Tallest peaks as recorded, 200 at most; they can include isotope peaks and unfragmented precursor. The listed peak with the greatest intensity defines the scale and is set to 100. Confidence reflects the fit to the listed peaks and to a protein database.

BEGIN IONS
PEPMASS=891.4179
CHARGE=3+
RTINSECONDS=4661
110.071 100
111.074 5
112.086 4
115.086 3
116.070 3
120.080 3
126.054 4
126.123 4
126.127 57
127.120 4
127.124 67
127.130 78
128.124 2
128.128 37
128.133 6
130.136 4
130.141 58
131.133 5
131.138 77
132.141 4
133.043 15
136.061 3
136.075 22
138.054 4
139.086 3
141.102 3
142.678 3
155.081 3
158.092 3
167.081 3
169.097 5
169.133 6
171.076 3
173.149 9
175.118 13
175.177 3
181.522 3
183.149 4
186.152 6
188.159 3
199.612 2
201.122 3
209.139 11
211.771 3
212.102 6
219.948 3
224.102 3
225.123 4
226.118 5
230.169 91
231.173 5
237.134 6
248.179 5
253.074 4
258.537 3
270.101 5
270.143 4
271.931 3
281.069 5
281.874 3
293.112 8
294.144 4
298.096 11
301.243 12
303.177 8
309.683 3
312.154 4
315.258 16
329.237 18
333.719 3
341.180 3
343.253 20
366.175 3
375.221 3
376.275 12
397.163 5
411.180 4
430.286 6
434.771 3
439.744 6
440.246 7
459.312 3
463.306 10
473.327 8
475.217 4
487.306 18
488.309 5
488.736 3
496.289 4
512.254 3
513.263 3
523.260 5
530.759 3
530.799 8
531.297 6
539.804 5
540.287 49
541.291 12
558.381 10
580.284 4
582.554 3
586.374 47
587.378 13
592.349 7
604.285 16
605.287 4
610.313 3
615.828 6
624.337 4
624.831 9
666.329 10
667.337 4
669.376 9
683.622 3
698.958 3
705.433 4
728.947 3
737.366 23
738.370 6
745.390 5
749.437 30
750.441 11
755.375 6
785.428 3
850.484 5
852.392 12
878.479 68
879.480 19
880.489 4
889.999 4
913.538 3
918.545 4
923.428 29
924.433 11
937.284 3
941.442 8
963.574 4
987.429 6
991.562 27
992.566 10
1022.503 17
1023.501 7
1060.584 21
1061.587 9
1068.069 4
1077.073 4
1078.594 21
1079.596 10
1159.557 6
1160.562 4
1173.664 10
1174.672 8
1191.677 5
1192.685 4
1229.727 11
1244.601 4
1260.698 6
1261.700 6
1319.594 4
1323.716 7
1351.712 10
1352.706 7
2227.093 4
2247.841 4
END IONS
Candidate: (tmt)-VTGVYELSLC(cam)HVADAGS(ph)PGM(ox)QR
ID confidence: 99%
Other contenders: none close
PTMs: a TMT 6/10/11-plex tag on the N-terminus, carbamidomethylation on C10, phosphorylation on S17 and oxidation on M20 | Formula: C107[13C]4H180N30[15N]O39PS2 | Monoisotopic mass: 2671.2338 Da | Precursor error: -0.7 ppm | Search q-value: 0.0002 | Observed mass: 2671.232 Da
Peak assignments:
immonium H	110.07
immonium H M+1	111.07
immonium R-NH3	112.09
reporter ion	126.12
reporter ion	126.13
reporter ion	127.12
reporter ion	127.12
reporter ion	127.13
reporter ion	128.12
reporter ion	128.13
reporter ion	128.13
reporter ion	130.14
reporter ion	130.14
reporter ion	131.13
reporter ion	131.14
reporter ion M+1	132.14
immonium C(cam)	133.04
immonium Y	136.08
internal PG	155.08
y_1-NH3+	158.09
y_1+	175.12
internal LS	201.12
internal HV-CO	209.14
cleaved tag	230.17
cleaved tag M+1	231.17
internal HV	237.13
internal C(cam)H-CO	270.10
internal YE	293.11
internal C(cam)H	298.10
a_1+	301.24
y_2+	303.18
b_1+	329.24
internal C(cam)HV	397.16
internal LC(cam)H	411.18
b_2+	430.29
a_3+	459.31
b_3+	487.31
b_3+ M+1	488.31
y_5-CH4SO+	540.29
y_5-CH4SO+ M+1	541.29
a_4+	558.38
b_4+	586.37
b_4+ M+1	587.38
y_5+	604.29
y_5+ M+1	605.29
b_5+	749.44
b_5+ M+1	750.44
a_6+	850.48
b_6+	878.48
b_6+ M+1	879.48
b_6+ M+2	880.49
a_7+	963.57
y_10-H3PO4+	987.43
b_7+	991.56
b_7+ M+1	992.57
b_8-H2O+	1060.58
b_8-H2O+ M+1	1061.59
b_8+	1078.59
b_8+ M+1	1079.60
b_9-H2O+	1173.66
b_9-H2O+ M+1	1174.67
b_9+	1191.68
b_9+ M+1	1192.69
a_10+	1323.72
b_10+	1351.71
b_10+ M+1	1352.71

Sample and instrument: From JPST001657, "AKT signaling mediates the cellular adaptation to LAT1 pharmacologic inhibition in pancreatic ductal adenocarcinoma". The origin of the sample is Homo sapiens. Proteolysis: trypsin. Analysis was carried out on Q Exactive.